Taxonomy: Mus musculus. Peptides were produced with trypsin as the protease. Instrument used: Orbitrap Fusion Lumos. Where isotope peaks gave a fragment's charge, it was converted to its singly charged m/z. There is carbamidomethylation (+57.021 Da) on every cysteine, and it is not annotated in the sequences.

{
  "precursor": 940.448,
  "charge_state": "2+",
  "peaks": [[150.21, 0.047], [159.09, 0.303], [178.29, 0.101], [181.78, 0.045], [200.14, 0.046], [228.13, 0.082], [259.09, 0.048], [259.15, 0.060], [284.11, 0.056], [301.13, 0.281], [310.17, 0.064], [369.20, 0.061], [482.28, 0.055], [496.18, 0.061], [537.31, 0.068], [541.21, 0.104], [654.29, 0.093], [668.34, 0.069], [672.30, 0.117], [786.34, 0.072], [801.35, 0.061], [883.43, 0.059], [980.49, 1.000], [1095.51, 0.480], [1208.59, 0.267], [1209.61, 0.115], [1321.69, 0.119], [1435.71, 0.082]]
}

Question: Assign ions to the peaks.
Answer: 980.49 (y8+), 1095.51 (y9+), 159.09 (imm(W)), 301.13 (WN internal), 1208.59 (y10+), 1321.69 (y11+), 672.30 (b5+), 541.21 (b4-H2O+), 654.29 (b5-H2O+), 1435.71 (y12+), 228.13 (NL internal), 668.34 (y5+), 537.31 (y4+), 310.17 (y2+), 883.43 (y7+), 259.09 (b2+), 200.14 (NL-CO internal)

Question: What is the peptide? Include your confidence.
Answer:
- EEWNLLDPSQMNLYK 0.99

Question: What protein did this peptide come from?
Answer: KRAB zinc finger protein 6D (Zfp640, Q8CIP9), residues 16 to 30 (other genes whose proteins hold it: 1).

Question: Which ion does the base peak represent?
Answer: Ion y8+ is the peak at m/z 980.49: the last 8 residues (PSQMNLYK), charge 1+.

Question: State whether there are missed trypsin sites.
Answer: Count: 0.